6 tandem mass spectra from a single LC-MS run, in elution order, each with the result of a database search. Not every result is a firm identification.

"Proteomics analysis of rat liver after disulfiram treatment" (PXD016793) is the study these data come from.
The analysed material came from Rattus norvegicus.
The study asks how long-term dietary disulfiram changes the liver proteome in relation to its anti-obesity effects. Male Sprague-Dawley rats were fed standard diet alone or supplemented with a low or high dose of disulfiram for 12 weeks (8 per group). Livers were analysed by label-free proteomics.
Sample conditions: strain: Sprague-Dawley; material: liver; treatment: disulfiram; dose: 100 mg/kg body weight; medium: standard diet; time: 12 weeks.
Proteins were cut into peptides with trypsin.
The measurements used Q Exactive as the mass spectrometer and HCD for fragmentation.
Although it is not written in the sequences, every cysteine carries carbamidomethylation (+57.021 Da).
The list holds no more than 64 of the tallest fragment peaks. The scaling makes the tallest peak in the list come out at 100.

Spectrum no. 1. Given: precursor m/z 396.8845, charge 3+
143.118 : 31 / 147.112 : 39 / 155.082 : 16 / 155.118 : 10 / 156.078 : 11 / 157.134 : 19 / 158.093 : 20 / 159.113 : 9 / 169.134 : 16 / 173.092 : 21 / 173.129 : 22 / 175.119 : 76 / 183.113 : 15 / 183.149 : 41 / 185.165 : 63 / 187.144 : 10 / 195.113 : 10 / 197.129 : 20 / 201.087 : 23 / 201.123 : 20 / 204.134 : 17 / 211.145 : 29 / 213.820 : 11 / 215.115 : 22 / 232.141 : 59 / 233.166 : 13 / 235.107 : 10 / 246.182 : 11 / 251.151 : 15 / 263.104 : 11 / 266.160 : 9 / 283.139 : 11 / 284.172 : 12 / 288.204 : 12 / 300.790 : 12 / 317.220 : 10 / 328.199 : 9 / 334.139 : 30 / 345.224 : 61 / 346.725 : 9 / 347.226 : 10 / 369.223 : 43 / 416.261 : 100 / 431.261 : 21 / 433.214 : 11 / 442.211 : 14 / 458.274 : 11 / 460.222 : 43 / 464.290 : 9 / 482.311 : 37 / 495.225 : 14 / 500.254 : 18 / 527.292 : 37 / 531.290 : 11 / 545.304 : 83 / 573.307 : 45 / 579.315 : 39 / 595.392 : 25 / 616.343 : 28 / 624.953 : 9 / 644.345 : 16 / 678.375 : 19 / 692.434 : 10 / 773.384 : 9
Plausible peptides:
1. KAMEIAEALGR, 99%
Precursor error: -1.3 ppm
Explained intensity: 45%
Backbone bonds with an ion: 7 of 10
What each peak is:
143.118 : 31 ? / 147.112 : 39 ? / 155.082 : 16 ? / 155.118 : 10 ? / 156.078 : 11 ? / 157.134 : 19 ? / 158.093 : 20 y1-NH3 / 159.113 : 9 ? / 169.134 : 16 ? / 173.092 : 21 internal-AE-CO / 173.129 : 22 ? / 175.119 : 76 y1 / 183.113 : 15 b2-NH3 / 183.149 : 41 ? / 185.165 : 63 ? / 187.144 : 10 ? / 195.113 : 10 ? / 197.129 : 20 ? / 201.087 : 23 internal-AE / 201.123 : 20 ? / 204.134 : 17 ? / 211.145 : 29 ? / 213.820 : 11 ? / 215.115 : 22 y2-NH3 / 232.141 : 59 y2 / 233.166 : 13 ? / 235.107 : 10 ? / 246.182 : 11 ? / 251.151 : 15 ? / 263.104 : 11 ? / 266.160 : 9 ? / 283.139 : 11 ? / 284.172 : 12 ? / 288.204 : 12 ? / 300.790 : 12 ? / 317.220 : 10 ? / 328.199 : 9 y3-NH3 / 334.139 : 30 ? / 345.224 : 61 y3 / 346.725 : 9 ? / 347.226 : 10 ? / 369.223 : 43 ? / 416.261 : 100 y4 / 431.261 : 21 ? / 433.214 : 11 ? / 442.211 : 14 b4-H2O / 458.274 : 11 ? / 460.222 : 43 b4 / 464.290 : 9 ? / 482.311 : 37 ? / 495.225 : 14 ? / 500.254 : 18 ? / 527.292 : 37 y5-H2O / 531.290 : 11 ? / 545.304 : 83 y5 / 573.307 : 45 b5 / 579.315 : 39 ? / 595.392 : 25 ? / 616.343 : 28 y6 / 624.953 : 9 ? / 644.345 : 16 b6 / 678.375 : 19 ? / 692.434 : 10 ? / 773.384 : 9 b7

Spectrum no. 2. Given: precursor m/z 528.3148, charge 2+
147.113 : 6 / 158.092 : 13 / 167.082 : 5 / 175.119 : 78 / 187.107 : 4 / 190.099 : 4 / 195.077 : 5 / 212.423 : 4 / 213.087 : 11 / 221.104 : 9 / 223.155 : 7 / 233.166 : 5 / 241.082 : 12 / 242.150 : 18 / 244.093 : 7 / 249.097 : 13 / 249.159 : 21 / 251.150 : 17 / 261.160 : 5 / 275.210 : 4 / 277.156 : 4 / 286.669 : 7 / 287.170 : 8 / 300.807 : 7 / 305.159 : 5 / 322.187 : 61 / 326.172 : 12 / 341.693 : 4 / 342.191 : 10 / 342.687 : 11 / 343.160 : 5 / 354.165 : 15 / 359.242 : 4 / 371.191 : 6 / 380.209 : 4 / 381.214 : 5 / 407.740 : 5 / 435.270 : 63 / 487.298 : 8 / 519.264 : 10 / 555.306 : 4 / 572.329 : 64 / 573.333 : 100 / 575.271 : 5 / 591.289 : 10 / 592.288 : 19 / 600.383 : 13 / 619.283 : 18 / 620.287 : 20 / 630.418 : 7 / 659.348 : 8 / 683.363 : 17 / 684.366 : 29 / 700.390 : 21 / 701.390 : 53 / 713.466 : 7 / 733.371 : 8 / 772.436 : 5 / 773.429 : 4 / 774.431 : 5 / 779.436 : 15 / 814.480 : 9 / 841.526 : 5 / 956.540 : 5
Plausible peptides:
1. VDQLLQLAR, 90%
Precursor error: +1.5 ppm
Explained intensity: 14%
Backbone bonds with an ion: 6 of 8
What each peak is:
147.113 : 6 ? / 158.092 : 13 y1-NH3 / 167.082 : 5 ? / 175.119 : 78 y1 / 187.107 : 4 a2 / 190.099 : 4 ? / 195.077 : 5 ? / 212.423 : 4 ? / 213.087 : 11 ? / 221.104 : 9 ? / 223.155 : 7 ? / 233.166 : 5 ? / 241.082 : 12 ? / 242.150 : 18 ? / 244.093 : 7 ? / 249.097 : 13 ? / 249.159 : 21 ? / 251.150 : 17 ? / 261.160 : 5 ? / 275.210 : 4 ? / 277.156 : 4 ? / 286.669 : 7 ? / 287.170 : 8 ? / 300.807 : 7 ? / 305.159 : 5 ? / 322.187 : 61 ? / 326.172 : 12 ? / 341.693 : 4 ? / 342.191 : 10 ? / 342.687 : 11 ? / 343.160 : 5 b3 / 354.165 : 15 ? / 359.242 : 4 y3 / 371.191 : 6 ? / 380.209 : 4 ? / 381.214 : 5 ? / 407.740 : 5 ? / 435.270 : 63 ? / 487.298 : 8 y4 / 519.264 : 10 ? / 555.306 : 4 ? / 572.329 : 64 ? / 573.333 : 100 ? / 575.271 : 5 ? / 591.289 : 10 ? / 592.288 : 19 ? / 600.383 : 13 y5 / 619.283 : 18 ? / 620.287 : 20 ? / 630.418 : 7 ? / 659.348 : 8 ? / 683.363 : 17 ? / 684.366 : 29 ? / 700.390 : 21 ? / 701.390 : 53 ? / 713.466 : 7 y6 / 733.371 : 8 ? / 772.436 : 5 ? / 773.429 : 4 ? / 774.431 : 5 ? / 779.436 : 15 ? / 814.480 : 9 ? / 841.526 : 5 y7 / 956.540 : 5 ?

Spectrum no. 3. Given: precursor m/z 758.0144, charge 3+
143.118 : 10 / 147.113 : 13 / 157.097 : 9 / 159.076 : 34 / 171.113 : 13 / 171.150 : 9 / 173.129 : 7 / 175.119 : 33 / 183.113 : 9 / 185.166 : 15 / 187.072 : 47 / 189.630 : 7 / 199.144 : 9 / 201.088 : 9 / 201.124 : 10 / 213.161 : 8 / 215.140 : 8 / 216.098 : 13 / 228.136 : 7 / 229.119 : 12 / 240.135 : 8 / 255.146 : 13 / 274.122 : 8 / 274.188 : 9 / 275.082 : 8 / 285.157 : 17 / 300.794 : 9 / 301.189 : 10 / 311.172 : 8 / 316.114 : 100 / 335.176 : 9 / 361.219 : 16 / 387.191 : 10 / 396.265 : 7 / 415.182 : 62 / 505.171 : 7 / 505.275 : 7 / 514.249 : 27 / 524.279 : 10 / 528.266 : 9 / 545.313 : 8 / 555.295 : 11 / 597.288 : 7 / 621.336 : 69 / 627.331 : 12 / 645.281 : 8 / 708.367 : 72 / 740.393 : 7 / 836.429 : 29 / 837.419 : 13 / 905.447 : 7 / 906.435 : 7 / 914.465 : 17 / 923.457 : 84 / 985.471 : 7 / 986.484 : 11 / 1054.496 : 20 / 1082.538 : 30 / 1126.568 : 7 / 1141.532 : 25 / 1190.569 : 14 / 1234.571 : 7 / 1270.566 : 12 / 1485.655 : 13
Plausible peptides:
1. DAEVVLCGGTESMSQSPYSVR, 99%
Precursor error: +2.9 ppm
Explained intensity: 71%
Backbone bonds with an ion: 17 of 20
Organism: Rattus norvegicus
What each peak is:
143.118 : 10 ? / 147.113 : 13 ? / 157.097 : 9 ? / 159.076 : 34 a2 / 171.113 : 13 ? / 171.150 : 9 internal-VV-CO / 173.129 : 7 ? / 175.119 : 33 y1 / 183.113 : 9 ? / 185.166 : 15 internal-VL-CO / 187.072 : 47 b2 / 189.630 : 7 ? / 199.144 : 9 internal-VV / 201.088 : 9 internal-AE / 201.124 : 10 internal-EV-CO / 213.161 : 8 internal-VL / 215.140 : 8 ? / 216.098 : 13 internal-SQ / 228.136 : 7 ? / 229.119 : 12 internal-EV / 240.135 : 8 ? / 255.146 : 13 ? / 274.122 : 8 internal-LC / 274.188 : 9 y2 / 275.082 : 8 internal-CGG / 285.157 : 17 ? / 300.794 : 9 ? / 301.189 : 10 ? / 311.172 : 8 y5^2 / 316.114 : 100 b3 / 335.176 : 9 ? / 361.219 : 16 y3 / 387.191 : 10 ? / 396.265 : 7 ? / 415.182 : 62 b4 / 505.171 : 7 ? / 505.275 : 7 ? / 514.249 : 27 b5 / 524.279 : 10 y4 / 528.266 : 9 ? / 545.313 : 8 ? / 555.295 : 11 ? / 597.288 : 7 ? / 621.336 : 69 y5 / 627.331 : 12 b6 / 645.281 : 8 ? / 708.367 : 72 y6 / 740.393 : 7 ? / 836.429 : 29 y7 / 837.419 : 13 ? / 905.447 : 7 y8-H2O / 906.435 : 7 y8-NH3 / 914.465 : 17 ? / 923.457 : 84 y8 / 985.471 : 7 ? / 986.484 : 11 ? / 1054.496 : 20 y9 / 1082.538 : 30 ? / 1126.568 : 7 ? / 1141.532 : 25 y10 / 1190.569 : 14 ? / 1234.571 : 7 ? / 1270.566 : 12 y11 / 1485.655 : 13 y14

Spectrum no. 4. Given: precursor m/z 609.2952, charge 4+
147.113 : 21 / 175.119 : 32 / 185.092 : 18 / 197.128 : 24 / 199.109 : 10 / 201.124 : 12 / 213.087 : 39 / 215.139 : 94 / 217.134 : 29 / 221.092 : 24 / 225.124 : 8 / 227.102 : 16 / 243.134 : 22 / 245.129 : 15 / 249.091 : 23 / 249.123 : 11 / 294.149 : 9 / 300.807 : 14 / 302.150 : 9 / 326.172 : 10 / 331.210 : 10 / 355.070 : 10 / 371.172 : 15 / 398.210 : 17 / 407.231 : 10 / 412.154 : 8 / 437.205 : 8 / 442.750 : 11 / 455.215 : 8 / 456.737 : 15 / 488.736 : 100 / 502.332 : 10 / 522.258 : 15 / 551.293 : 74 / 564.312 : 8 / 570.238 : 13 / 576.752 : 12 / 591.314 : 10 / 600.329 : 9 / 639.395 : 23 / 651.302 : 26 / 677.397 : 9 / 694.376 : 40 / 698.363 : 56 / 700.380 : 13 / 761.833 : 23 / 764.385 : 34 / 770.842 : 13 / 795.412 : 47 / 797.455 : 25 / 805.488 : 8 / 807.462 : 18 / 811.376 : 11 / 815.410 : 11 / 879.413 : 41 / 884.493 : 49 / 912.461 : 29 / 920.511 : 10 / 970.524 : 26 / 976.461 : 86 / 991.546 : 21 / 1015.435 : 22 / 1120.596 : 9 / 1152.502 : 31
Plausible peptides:
1. REDDNSGIQHPFGSVPFGYGVR, 90%
Precursor error: +2.3 ppm
Explained intensity: 24%
Backbone bonds with an ion: 8 of 21
What each peak is:
147.113 : 21 ? / 175.119 : 32 y1 / 185.092 : 18 ? / 197.128 : 24 ? / 199.109 : 10 ? / 201.124 : 12 ? / 213.087 : 39 ? / 215.139 : 94 ? / 217.134 : 29 ? / 221.092 : 24 ? / 225.124 : 8 ? / 227.102 : 16 ? / 243.134 : 22 ? / 245.129 : 15 ? / 249.091 : 23 ? / 249.123 : 11 ? / 294.149 : 9 ? / 300.807 : 14 ? / 302.150 : 9 internal-PFG / 326.172 : 10 ? / 331.210 : 10 y3 / 355.070 : 10 ? / 371.172 : 15 ? / 398.210 : 17 y7^2 / 407.231 : 10 ? / 412.154 : 8 ? / 437.205 : 8 ? / 442.750 : 11 ? / 455.215 : 8 ? / 456.737 : 15 ? / 488.736 : 100 ? / 502.332 : 10 ? / 522.258 : 15 ? / 551.293 : 74 y5 / 564.312 : 8 ? / 570.238 : 13 ? / 576.752 : 12 b10^2 / 591.314 : 10 ? / 600.329 : 9 ? / 639.395 : 23 ? / 651.302 : 26 ? / 677.397 : 9 ? / 694.376 : 40 ? / 698.363 : 56 y6 / 700.380 : 13 ? / 761.833 : 23 b14-H2O^2 / 764.385 : 34 ? / 770.842 : 13 b14^2 / 795.412 : 47 y7 / 797.455 : 25 ? / 805.488 : 8 ? / 807.462 : 18 ? / 811.376 : 11 b15-H2O^2 / 815.410 : 11 ? / 879.413 : 41 ? / 884.493 : 49 ? / 912.461 : 29 ? / 920.511 : 10 ? / 970.524 : 26 ? / 976.461 : 86 ? / 991.546 : 21 ? / 1015.435 : 22 b9 / 1120.596 : 9 ? / 1152.502 : 31 b10

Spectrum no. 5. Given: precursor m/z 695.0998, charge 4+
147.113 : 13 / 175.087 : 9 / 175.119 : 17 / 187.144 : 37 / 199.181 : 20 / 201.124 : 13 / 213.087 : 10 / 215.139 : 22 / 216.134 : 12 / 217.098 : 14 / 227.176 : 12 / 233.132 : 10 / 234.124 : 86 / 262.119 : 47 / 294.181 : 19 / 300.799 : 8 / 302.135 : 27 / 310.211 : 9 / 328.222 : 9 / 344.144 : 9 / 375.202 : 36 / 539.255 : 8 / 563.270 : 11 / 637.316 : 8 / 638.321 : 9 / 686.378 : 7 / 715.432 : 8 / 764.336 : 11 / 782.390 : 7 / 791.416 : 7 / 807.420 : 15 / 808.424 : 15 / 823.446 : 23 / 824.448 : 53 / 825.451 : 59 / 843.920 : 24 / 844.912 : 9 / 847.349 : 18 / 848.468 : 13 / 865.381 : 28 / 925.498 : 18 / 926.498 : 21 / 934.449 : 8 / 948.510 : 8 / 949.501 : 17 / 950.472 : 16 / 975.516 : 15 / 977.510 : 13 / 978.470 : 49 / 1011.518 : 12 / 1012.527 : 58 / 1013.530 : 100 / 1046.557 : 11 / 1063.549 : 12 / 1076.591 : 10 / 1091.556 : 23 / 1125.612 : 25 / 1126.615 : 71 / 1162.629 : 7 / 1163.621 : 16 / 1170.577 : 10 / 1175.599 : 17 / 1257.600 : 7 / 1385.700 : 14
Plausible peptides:
1. REYWETLLPASGRPFCPSLSKPDA, 60%
What each peak is:
147.113 : 13 ? / 175.087 : 9 ? / 175.119 : 17 ? / 187.144 : 37 ? / 199.181 : 20 ? / 201.124 : 13 ? / 213.087 : 10 ? / 215.139 : 22 ? / 216.134 : 12 ? / 217.098 : 14 ? / 227.176 : 12 ? / 233.132 : 10 ? / 234.124 : 86 ? / 262.119 : 47 ? / 294.181 : 19 ? / 300.799 : 8 ? / 302.135 : 27 y3 / 310.211 : 9 ? / 328.222 : 9 ? / 344.144 : 9 ? / 375.202 : 36 ? / 539.255 : 8 ? / 563.270 : 11 ? / 637.316 : 8 ? / 638.321 : 9 ? / 686.378 : 7 ? / 715.432 : 8 ? / 764.336 : 11 b5 / 782.390 : 7 ? / 791.416 : 7 ? / 807.420 : 15 ? / 808.424 : 15 ? / 823.446 : 23 ? / 824.448 : 53 ? / 825.451 : 59 ? / 843.920 : 24 y16^2 / 844.912 : 9 ? / 847.349 : 18 ? / 848.468 : 13 ? / 865.381 : 28 b6 / 925.498 : 18 ? / 926.498 : 21 ? / 934.449 : 8 ? / 948.510 : 8 ? / 949.501 : 17 ? / 950.472 : 16 a7 / 975.516 : 15 ? / 977.510 : 13 ? / 978.470 : 49 b7 / 1011.518 : 12 ? / 1012.527 : 58 ? / 1013.530 : 100 ? / 1046.557 : 11 ? / 1063.549 : 12 ? / 1076.591 : 10 ? / 1091.556 : 23 b8 / 1125.612 : 25 ? / 1126.615 : 71 ? / 1162.629 : 7 ? / 1163.621 : 16 ? / 1170.577 : 10 ? / 1175.599 : 17 ? / 1257.600 : 7 ? / 1385.700 : 14 b12-H2O
Apparently also in the isolation window: TLEAMEAALALEK [z=2] - 147.113 -> y1, 215.139 -> b2, 715.432 -> y7, 975.516 -> y9, 1046.557 -> y10, 1175.599 -> y11

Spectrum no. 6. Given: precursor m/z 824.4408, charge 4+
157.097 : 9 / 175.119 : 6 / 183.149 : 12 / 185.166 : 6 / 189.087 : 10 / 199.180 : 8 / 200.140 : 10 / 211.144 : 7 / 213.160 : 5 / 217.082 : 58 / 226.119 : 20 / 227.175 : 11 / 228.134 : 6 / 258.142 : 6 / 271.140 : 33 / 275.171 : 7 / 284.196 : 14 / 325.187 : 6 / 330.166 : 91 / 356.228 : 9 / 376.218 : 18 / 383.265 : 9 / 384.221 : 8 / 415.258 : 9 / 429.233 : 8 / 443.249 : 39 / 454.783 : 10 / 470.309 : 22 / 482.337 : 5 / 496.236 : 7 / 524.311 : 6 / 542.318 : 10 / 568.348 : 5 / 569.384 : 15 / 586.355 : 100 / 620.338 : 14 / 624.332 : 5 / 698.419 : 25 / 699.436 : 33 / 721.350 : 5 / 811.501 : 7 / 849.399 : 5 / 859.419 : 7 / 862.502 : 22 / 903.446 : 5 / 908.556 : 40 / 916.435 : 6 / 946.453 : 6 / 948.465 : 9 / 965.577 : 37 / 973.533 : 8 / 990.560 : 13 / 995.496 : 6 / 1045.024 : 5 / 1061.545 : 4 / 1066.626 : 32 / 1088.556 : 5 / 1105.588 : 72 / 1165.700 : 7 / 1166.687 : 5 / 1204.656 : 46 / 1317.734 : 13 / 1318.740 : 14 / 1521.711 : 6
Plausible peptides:
1. GVNIGGAGSYIYEKPPTEAPQVTGPIEVPVVR, 90%
Precursor error: +1.4 ppm
Explained intensity: 25%
Backbone bonds with an ion: 11 of 31
What each peak is:
157.097 : 9 b2 / 175.119 : 6 y1 / 183.149 : 12 ? / 185.166 : 6 ? / 189.087 : 10 ? / 199.180 : 8 ? / 200.140 : 10 ? / 211.144 : 7 ? / 213.160 : 5 ? / 217.082 : 58 ? / 226.119 : 20 ? / 227.175 : 11 ? / 228.134 : 6 internal-IGG / 258.142 : 6 internal-VTG / 271.140 : 33 b3 / 275.171 : 7 ? / 284.196 : 14 ? / 325.187 : 6 internal-PQV / 330.166 : 91 ? / 356.228 : 9 y3-NH3 / 376.218 : 18 ? / 383.265 : 9 ? / 384.221 : 8 b4 / 415.258 : 9 ? / 429.233 : 8 ? / 443.249 : 39 ? / 454.783 : 10 y8^2 / 470.309 : 22 y4 / 482.337 : 5 ? / 496.236 : 7 ? / 524.311 : 6 ? / 542.318 : 10 ? / 568.348 : 5 ? / 569.384 : 15 ? / 586.355 : 100 ? / 620.338 : 14 ? / 624.332 : 5 ? / 698.419 : 25 y6 / 699.436 : 33 ? / 721.350 : 5 ? / 811.501 : 7 y7 / 849.399 : 5 ? / 859.419 : 7 ? / 862.502 : 22 ? / 903.446 : 5 ? / 908.556 : 40 y8 / 916.435 : 6 ? / 946.453 : 6 ? / 948.465 : 9 ? / 965.577 : 37 y9 / 973.533 : 8 ? / 990.560 : 13 ? / 995.496 : 6 ? / 1045.024 : 5 ? / 1061.545 : 4 ? / 1066.626 : 32 y10 / 1088.556 : 5 ? / 1105.588 : 72 ? / 1165.700 : 7 y11 / 1166.687 : 5 ? / 1204.656 : 46 ? / 1317.734 : 13 ? / 1318.740 : 14 ? / 1521.711 : 6 ?